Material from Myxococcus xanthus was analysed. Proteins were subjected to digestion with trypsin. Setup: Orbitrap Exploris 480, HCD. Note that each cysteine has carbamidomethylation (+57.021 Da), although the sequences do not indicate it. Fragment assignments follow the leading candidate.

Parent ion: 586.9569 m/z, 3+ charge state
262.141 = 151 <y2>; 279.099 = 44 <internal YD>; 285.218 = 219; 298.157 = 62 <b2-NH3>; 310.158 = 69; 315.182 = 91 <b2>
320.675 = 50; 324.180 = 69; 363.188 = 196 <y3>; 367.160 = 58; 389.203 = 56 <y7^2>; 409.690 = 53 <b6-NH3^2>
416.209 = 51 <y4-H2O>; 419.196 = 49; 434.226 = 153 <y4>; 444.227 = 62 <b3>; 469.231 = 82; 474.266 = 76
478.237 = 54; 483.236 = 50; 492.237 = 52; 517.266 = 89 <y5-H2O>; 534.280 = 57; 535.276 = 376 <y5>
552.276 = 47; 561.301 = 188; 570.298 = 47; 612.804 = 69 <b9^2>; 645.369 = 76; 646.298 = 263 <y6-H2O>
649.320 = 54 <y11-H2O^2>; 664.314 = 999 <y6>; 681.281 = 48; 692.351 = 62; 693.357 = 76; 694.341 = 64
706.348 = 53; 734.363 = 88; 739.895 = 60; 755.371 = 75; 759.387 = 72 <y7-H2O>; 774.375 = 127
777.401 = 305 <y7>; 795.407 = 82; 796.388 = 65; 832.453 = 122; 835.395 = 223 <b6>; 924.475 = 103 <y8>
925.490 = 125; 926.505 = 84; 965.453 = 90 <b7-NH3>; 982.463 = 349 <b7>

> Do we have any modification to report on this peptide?
Nope.

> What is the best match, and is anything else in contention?
WKEIYDFIETATDK [high]

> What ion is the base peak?
Peak m/z 664.314 -> y6: the last 6 residues (ETATDK), charge 1+.

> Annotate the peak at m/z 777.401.
The peak at m/z 777.401 is assigned to y7, which represents the last 7 residues (IETATDK), charge 1+.

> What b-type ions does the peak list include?
b2, b3, b6, b7 and b9.